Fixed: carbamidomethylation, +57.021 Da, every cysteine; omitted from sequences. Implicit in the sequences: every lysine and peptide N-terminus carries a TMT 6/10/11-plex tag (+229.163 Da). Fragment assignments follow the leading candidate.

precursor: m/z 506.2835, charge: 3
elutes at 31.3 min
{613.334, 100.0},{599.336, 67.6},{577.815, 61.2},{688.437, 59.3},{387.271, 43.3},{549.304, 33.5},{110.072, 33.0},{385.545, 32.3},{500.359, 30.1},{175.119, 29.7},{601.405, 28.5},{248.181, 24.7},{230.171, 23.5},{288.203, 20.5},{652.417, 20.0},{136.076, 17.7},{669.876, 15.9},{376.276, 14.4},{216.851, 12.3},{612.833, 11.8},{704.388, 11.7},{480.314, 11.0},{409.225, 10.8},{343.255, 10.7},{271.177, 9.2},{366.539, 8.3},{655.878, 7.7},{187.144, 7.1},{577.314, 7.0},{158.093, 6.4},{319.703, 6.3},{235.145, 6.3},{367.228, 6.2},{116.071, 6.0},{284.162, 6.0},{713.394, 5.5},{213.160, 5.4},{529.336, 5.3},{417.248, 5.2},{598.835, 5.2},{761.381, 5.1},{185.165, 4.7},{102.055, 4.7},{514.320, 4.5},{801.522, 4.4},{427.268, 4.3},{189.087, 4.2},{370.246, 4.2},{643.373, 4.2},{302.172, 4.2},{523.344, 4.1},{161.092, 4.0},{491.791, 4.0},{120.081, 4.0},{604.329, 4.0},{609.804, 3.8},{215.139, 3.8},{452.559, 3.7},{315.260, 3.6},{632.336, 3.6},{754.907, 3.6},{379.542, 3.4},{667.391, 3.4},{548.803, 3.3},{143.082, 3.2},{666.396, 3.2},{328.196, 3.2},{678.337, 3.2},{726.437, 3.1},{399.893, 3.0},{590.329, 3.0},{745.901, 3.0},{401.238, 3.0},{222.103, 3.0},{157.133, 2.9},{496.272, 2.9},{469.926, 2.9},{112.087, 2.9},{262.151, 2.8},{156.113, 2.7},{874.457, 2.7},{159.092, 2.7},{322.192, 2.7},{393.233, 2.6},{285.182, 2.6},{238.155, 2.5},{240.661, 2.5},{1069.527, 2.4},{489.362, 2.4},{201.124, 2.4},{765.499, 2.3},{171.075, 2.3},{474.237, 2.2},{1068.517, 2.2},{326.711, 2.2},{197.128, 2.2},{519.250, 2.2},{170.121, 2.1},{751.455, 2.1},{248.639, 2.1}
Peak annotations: [(175.119, "y1 +R"), (262.151, "y2 +S"), (519.250, "y4 +QE"), (632.336, "y5 +L"), (761.381, "y6 +E"), (874.457, "y7 +I"), (343.255, "b1 +I"), (480.314, "b2 +H"), (240.661, "b2^2"), (643.373, "b3 +Y"), (322.192, "b3^2"), (158.093, "y1-17"), (315.260, "a1"), (102.055, "imm E"), (110.072, "imm H"), (112.087, "imm R-17"), (136.076, "imm Y"), (230.171, "intact tag")]
Match: IHYIELQESR, 90%
Modifications: only the fixed ones; Chemical formula: C65[13C]4H110N17[15N]O20; Theoretical neutral mass: 1515.8248 Da; Precursor mass error: +2.5 ppm; Intensity explained: 17%; Bond coverage: 8 of 9; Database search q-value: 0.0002; Source protein: Gamma-secretase activating protein (Gsap, A0A0G2JWZ3); Location: 214-223; Taxon: Rattus norvegicus; Measured neutral mass: 1515.829 Da; Order taken from the database: Q7-E8

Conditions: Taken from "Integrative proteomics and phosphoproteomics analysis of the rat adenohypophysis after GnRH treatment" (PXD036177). Source species: Rattus norvegicus. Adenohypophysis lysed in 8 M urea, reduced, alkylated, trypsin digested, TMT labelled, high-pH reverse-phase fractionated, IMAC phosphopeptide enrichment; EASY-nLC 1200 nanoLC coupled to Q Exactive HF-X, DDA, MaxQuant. The sample: material: adenohypophysis; multiplexed conditions: negative control and GnRH (gonadorelin) treated. The proteins had been digested by trypsin. Fragmentation was done with HCD.